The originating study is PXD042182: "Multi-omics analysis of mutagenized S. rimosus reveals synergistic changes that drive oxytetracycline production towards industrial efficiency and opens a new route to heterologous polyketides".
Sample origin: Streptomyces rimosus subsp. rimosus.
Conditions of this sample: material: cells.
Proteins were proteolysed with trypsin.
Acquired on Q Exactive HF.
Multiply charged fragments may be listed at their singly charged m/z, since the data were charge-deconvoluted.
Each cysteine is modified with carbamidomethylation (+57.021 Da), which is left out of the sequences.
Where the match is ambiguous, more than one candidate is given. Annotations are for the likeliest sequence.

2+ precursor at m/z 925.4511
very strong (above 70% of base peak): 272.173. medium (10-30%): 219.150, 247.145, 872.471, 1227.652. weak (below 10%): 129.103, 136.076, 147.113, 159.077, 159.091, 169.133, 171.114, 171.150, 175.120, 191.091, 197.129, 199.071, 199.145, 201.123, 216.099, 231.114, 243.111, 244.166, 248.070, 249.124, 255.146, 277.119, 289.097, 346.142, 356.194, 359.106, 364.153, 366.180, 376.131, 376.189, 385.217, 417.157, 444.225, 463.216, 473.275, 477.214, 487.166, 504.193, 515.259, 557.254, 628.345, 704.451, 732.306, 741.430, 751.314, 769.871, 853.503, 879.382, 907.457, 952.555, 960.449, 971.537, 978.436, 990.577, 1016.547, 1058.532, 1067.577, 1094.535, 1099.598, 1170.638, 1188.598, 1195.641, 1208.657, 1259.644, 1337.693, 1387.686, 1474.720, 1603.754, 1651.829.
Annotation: {"y1": 175.120, "y2": 272.173, "y4": 444.225, "y5": 515.259, "y6": 628.345, "y7": 741.430, "y8": 872.471, "y9": 971.537, "y10": 1099.598, "y11": 1170.638, "y12": 1227.652, "y13": 1387.686, "y14": 1474.720, "y15": 1603.754, "b2": 247.145, "b3": 376.189, "b4": 463.216, "b7": 751.314, "b9": 978.436, "y2-NH3": 255.146, "a2": 219.150, "internal SC": 248.070, "internal FE-CO": 249.124, "internal FE": 277.119, "internal CGA": 289.097, "internal FES-H2O": 346.142, "internal GAQV": 356.194, "internal FES": 364.153, "internal SCGA": 376.131, "internal CGAQ": 417.157}
Sequence: VFESCGAQVMLLAGDPR (firm, 99%)
Modifications: only the fixed ones
Elemental formula: C79H128N22O25S2
Calculated mass: 1848.8862 Da
Error: +0.8 ppm
Protein: Peptide chain release factor 1 (SRIMR7_36285, A0ABY3ZBE1)
Residues: 190-206
Organism: Streptomyces rimosus
Neutral mass: 1848.888 Da